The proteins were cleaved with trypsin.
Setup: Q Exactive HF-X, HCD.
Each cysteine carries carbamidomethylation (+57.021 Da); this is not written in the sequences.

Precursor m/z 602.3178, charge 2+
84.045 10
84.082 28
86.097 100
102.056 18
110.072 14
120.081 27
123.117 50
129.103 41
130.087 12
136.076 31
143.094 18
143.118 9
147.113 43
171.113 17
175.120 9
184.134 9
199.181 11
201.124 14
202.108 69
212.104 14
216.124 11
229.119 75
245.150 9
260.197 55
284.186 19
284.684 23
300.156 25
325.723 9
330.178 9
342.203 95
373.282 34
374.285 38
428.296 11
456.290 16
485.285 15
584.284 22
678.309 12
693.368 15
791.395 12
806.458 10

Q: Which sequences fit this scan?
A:
1) IGEIIAEAMEK (very high, 99%)

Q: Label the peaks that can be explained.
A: 84.045 = imm. E-18, 84.082 = imm. K-17, 86.097 = imm. L/I, 102.056 = imm. E, 129.103 = y1-18, 130.087 = y1-17, 143.118 = a2, 147.113 = y1, 171.113 = b2, 300.156 = b3, 678.309 = y6, 791.395 = y7